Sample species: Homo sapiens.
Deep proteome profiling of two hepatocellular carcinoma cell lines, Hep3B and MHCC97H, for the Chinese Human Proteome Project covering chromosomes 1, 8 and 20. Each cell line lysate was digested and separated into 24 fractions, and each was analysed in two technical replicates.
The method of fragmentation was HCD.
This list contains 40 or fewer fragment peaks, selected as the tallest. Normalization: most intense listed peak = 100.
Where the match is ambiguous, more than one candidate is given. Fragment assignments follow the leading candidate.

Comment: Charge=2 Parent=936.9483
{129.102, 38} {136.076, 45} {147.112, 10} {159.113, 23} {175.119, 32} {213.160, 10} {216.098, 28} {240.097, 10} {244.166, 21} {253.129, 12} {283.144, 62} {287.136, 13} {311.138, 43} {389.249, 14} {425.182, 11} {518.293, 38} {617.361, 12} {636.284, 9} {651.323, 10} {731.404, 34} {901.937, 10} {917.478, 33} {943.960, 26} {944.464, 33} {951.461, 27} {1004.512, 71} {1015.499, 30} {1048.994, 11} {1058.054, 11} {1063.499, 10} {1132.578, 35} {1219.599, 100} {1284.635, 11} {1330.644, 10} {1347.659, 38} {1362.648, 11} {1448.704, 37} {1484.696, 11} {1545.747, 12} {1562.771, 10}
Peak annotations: 1219.599 -> y10 | 1004.512 -> y8 | 283.144 -> a2 | 136.076 -> imm. Y | 311.138 -> b2 | 518.293 -> y4 | 1347.659 -> y11 | 1448.704 -> y12 | 1132.578 -> y9 | 731.404 -> y6 | 917.478 -> y7 | 175.119 -> y1 | 216.098 -> int NT | 389.249 -> y3 | 1545.747 -> y13-NH3 | 617.361 -> y5 | 425.182 -> b3 | 1562.771 -> y13 | 1330.644 -> y11-NH3 | 636.284 -> b5-H2O
Candidates, best first:
  YFNTQSQSWNVETLR, confident, 99%
Mods: none | Molecular formula: C83H121N23O27 | Monoisotopic mass: 1871.8802 Da | Precursor mass error: +1.0 ppm | Matched intensity: 67% | Cleavages seen: 12 of 14 | Protein: Sedoheptulokinase (SHPK, Q9UHJ6) | Protein positions: 204-218 | Order taken from the database: Y1-F2, T13-L14